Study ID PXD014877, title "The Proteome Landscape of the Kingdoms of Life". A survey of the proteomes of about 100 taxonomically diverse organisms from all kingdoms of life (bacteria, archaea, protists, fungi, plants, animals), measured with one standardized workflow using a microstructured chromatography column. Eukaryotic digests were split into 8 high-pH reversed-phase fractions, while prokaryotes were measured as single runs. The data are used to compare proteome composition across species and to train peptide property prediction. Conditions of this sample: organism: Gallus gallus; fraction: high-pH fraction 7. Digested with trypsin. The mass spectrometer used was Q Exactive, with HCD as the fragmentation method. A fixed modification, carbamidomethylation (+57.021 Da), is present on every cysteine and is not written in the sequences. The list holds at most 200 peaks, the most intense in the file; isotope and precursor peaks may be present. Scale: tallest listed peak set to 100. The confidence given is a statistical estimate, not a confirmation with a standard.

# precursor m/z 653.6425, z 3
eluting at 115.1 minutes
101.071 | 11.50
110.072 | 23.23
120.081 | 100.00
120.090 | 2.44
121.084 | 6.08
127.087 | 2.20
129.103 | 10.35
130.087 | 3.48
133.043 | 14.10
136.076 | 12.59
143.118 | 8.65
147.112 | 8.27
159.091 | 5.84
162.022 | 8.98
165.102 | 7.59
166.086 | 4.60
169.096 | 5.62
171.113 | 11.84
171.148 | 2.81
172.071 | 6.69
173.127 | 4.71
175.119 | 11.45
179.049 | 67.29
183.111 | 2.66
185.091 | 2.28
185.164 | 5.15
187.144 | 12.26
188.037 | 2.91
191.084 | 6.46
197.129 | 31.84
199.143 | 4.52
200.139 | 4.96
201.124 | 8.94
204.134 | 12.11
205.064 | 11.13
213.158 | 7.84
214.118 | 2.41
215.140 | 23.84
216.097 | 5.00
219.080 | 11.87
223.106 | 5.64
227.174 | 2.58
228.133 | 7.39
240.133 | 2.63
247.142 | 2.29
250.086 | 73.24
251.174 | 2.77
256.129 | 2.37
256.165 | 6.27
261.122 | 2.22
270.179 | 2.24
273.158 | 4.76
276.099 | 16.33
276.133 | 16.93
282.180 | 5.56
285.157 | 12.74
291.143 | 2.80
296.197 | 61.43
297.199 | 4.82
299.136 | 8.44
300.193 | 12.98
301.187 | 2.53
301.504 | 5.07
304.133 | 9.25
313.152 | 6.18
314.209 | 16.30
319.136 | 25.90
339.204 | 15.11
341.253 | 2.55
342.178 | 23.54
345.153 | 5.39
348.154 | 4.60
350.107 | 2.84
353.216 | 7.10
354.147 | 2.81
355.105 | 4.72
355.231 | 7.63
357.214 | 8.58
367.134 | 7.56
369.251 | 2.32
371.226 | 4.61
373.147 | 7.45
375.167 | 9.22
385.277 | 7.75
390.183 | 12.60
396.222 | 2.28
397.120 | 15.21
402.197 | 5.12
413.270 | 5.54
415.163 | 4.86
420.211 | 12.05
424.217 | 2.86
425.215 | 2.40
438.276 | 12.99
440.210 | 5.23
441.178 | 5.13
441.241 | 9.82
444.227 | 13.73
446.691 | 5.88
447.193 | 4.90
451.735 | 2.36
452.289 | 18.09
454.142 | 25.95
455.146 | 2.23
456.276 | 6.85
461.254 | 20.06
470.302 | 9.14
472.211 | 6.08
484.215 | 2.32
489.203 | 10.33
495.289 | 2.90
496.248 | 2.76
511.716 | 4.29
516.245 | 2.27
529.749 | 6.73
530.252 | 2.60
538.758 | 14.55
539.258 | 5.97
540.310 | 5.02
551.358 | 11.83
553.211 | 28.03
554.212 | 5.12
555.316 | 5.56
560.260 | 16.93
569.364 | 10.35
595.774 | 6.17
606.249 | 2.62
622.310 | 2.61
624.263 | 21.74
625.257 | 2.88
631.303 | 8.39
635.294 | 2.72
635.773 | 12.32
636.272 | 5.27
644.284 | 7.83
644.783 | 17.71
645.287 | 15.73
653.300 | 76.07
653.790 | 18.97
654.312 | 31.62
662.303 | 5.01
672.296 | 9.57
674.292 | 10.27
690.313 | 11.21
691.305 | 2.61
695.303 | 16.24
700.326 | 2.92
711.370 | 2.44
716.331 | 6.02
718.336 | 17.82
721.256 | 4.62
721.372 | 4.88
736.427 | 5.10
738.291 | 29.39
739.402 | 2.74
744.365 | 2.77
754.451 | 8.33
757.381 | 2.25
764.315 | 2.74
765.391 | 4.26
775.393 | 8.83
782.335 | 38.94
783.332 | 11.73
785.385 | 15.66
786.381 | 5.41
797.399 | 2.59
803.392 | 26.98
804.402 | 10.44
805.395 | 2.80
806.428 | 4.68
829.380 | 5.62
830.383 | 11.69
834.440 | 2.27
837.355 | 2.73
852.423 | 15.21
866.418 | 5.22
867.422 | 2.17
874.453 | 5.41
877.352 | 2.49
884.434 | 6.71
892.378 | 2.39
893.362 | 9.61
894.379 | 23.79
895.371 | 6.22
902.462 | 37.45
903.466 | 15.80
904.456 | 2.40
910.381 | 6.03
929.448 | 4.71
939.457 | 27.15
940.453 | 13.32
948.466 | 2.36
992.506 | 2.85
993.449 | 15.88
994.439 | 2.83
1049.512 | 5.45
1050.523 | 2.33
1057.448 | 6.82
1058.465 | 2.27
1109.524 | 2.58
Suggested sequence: YPSPASSIVFQSAGM[Oxidation]TN[Deamidated]GK, almost certain, 98%
Mods: oxidation on M15 and deamidation on N17
Formula: C85H131N21O30S
Calculated mass: 1957.9091 Da
Precursor mass error: -1.8 ppm
Matched intensity: 26%
Cleavages seen: 13 of 18
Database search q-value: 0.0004
Protein match: Guanine nucleotide-binding protein-like 3 (GNL3, F1NLK0)
Position in protein: 449-467
Neutral mass: 1957.906 Da
Peak identities:
- 147.11: y1
- 204.13: y2
- 420.21: y4
- 624.26: y6
- 695.30: y7
- 782.34: y8
- 910.38: y9
- 1057.45: y10
- 261.12: b2
- 348.15: b3
- 516.25: b5
- 690.31: b7
- 803.39: b8
- 902.46: b9
- 129.10: y1-H2O
- 130.09: y1-NH3
- 402.20: y4-H2O
- 606.25: y6-H2O
- 631.30: y7-CH4SO
- 718.34: y8-CH4SO
- 764.32: y8-H2O
- 892.38: y9-H2O
- 893.36: y9-NH3
- 446.69: y9-H2O^2
- 672.30: b7-H2O
- 785.39: b8-H2O
- 775.39: a8
- 216.10: internal-SAG
- 256.13: internal-SPA
- 276.10: internal-AGM[Oxidation]
- 282.18: internal-SIV-H2O
- 300.19: internal-SIV
- 555.32: internal-PASSIV
- 101.07: immonium Q
- 120.08: immonium F
- 136.08: immonium Y
- 121.08: immonium F isotope
- 447.19: y9-H2O^2 isotope
- 783.33: y8 isotope
- 804.40: b8 isotope
- 903.47: b9 isotope